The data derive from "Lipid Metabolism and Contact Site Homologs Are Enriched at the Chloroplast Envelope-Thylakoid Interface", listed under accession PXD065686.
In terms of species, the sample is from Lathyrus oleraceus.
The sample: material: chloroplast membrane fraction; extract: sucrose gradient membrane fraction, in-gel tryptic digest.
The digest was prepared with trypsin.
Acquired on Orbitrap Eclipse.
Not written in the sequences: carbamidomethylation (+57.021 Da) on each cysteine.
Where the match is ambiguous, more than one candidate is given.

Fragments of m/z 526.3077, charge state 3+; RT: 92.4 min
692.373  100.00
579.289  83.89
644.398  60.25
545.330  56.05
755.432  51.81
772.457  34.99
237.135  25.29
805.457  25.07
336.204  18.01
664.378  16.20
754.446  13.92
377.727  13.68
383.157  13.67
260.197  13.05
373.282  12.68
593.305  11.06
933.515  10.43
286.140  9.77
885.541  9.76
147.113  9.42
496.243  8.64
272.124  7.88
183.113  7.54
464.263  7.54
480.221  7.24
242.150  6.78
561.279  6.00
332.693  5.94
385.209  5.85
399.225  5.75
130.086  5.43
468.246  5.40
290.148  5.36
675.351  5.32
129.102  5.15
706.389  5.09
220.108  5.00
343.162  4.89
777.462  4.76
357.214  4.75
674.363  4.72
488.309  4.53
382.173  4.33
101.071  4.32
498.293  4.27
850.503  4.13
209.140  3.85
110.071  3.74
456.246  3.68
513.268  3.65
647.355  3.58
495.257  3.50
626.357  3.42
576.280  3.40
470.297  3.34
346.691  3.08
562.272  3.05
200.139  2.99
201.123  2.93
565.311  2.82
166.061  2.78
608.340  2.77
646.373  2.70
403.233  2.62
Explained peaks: 101.07 (imm(Q)); 110.07 (imm(H)); 129.10 (y(1)-H2O); 130.09 (y(1)-NH3); 147.11 (y(1)); 209.14 (a(2)); 237.14 (b(2)); 242.15 (internal LQ); 260.20 (y(2)); 272.12 (internal VGD); 286.14 (internal GDL); 290.15 (b(5)(2+)); 336.20 (b(3)); 343.16 (internal VQD); 346.69 (b(6)(2+)); 373.28 (y(3)); 377.73 (y(7)-H2O(2+)); 385.21 (internal VGDL); 399.23 (internal GDLL); 403.23 (b(7)(2+)); 456.25 (internal VQDL); 464.26 (b(4)); 470.30 (y(4)-H2O); 480.22 (internal HVQD); 488.31 (y(4)); 545.33 (y(5)); 561.28 (b(5)-H2O); 579.29 (b(5)); 644.40 (y(6)); 664.38 (a(6)); 674.36 (b(6)-H2O); 675.35 (b(6)-NH3); 692.37 (b(6)); 754.45 (y(7)-H2O); 755.43 (y(7)-NH3); 772.46 (y(7)); 777.46 (a(7)); 805.46 (b(7)); 885.54 (y(8)); 933.52 (b(8))
Likeliest peptide: VHVQDLLQVGDLLK, 99%
Formula: C71H121N19O21 | Precursor error: +1.8 ppm | Explained intensity: 85% | Bond coverage: 12 of 13 | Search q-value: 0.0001 | From protein: PsbQ-like protein 3, chloroplastic (KIW84_054141, A0A9D5AHS7) | Location: 83-96 | Taxon: Pisum sativum